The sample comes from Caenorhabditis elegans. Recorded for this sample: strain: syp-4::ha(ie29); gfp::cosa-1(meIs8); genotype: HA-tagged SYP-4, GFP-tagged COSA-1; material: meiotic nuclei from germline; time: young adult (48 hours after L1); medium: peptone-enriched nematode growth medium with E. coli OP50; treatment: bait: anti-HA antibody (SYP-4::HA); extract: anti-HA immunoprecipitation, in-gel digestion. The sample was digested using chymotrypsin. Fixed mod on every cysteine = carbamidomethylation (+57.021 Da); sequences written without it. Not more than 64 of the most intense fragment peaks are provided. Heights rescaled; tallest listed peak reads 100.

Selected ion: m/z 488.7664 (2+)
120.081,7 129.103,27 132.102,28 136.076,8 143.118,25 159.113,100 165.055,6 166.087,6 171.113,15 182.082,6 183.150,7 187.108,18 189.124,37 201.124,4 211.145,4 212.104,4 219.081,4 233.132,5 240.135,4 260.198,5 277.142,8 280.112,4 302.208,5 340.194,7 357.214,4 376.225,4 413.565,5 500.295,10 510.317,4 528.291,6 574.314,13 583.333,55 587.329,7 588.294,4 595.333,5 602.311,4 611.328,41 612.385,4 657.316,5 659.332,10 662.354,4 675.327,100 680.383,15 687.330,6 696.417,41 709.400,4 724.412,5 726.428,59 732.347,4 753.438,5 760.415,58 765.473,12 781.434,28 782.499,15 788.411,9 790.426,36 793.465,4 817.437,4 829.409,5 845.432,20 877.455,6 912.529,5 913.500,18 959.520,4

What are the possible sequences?
SVNRAM[+15.9949]IGL 99%

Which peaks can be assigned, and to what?
132.102: y1
159.113: a2
171.113: y2-H2O
187.108: b2
189.124: y2
302.208: y3
500.295: a5
528.291: b5
611.328: b6-CH4SO
612.385: y6-CH4SO
657.316: b6-H2O
675.327: b6
724.412: b7-CH4SO
726.428: y7-CH4SO
760.415: a7
781.434: b8-CH4SO
788.411: b7
790.426: y7
817.437: a8
845.432: b8

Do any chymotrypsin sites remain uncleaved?
Count: 0.